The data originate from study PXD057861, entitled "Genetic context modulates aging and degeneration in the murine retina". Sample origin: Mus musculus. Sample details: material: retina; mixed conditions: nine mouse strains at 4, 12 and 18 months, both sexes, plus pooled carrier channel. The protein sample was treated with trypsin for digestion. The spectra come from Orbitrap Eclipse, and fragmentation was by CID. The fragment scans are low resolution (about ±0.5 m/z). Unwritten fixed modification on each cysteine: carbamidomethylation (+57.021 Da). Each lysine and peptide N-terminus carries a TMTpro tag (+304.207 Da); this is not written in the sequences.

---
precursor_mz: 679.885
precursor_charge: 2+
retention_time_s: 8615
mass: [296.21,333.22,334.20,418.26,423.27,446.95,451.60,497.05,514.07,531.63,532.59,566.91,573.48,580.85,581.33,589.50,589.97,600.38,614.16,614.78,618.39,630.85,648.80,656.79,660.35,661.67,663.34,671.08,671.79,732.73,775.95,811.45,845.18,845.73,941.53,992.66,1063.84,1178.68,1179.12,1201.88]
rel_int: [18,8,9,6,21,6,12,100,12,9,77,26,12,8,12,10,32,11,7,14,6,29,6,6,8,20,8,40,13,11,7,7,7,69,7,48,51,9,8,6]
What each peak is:
296.21: y2+
418.26: b1+
531.63: b2+
600.38: b3-H2O+
618.39: b3+
671.08: p-H2O++
732.73: b4+
811.45: y7-NH3+
845.73: b5+
941.53: y8+
992.66: b6+
1063.84: b7+
Call: LLSNLFANY (99%)
Mods: only the fixed ones | Bond coverage: 7 of 8 | Protein: Myosin-7 (Myh7, Q91Z83) | Residues: 616-624 | Termini: one end was not made by the enzyme